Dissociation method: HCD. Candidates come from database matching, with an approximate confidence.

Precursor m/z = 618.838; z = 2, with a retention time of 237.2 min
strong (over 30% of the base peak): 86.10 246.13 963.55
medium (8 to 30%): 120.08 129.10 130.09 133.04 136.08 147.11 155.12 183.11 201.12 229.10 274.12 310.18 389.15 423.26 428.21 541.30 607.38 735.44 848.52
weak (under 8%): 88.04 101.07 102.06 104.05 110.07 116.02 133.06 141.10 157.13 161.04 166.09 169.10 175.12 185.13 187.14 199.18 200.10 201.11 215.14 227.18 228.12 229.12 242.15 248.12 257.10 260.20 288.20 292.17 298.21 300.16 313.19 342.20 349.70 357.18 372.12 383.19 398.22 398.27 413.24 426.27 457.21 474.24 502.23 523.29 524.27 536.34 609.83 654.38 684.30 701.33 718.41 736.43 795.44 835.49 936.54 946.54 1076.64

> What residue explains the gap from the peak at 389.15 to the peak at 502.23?
The separation is 113.08, consistent with leucine or isoleucine (L/I) at residue mass 113.08.

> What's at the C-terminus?
Lysine, written K.

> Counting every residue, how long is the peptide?
Length: 10 residues.

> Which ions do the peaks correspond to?
m/z 147.11: y1 +K
m/z 310.18: y2 +Y
m/z 423.26: y3 +L
m/z 536.34: y4 +L
m/z 607.38: y5 +A
m/z 735.44: y6 +Q
m/z 848.52: y7 +L
m/z 963.55: y8 +D
m/z 1076.64: y9 +L
m/z 274.12: b2 +C[+57.0215]L
m/z 389.15: b3 +D
m/z 502.23: b4 +L
m/z 701.33: b6 +QA
m/z 129.10: y1-H2O
m/z 130.09: y1-NH3
m/z 292.17: y2-H2O
m/z 718.41: y6-NH3
m/z 684.30: b6-NH3
m/z 133.04: a1
m/z 246.13: a2
m/z 474.24: a4
m/z 609.83: precursor-H2O++
m/z 157.13: int AL-CO
m/z 185.13: int AL
m/z 199.18: int LL-CO
m/z 200.10: int QA
m/z 201.12: int LD-CO
m/z 227.18: int LL
m/z 229.12: int LD
m/z 242.15: int LQ
m/z 298.21: int ALL
m/z 313.19: int LQA
m/z 357.18: int DLQ
m/z 426.27: int LQAL
m/z 428.21: int DLQA
m/z 86.10: immonium L/I
m/z 88.04: immonium D
m/z 101.07: immonium Q
m/z 136.08: immonium Y

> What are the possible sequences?
C[+57.0215]LDLQALLYK
Confidence: confident, 99%
Close rivals: none found

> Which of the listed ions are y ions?
y1, y2, y3, y4, y5, y6, y7, y8 and y9.

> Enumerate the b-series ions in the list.
b2, b3, b4 and b6.

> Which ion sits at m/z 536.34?
m/z 536.34 represents y4, namely the last 4 residues (LLYK), charge 1+.

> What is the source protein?
Platelet factor 4 variant (PF4V1, P10720), residues 86 to 95.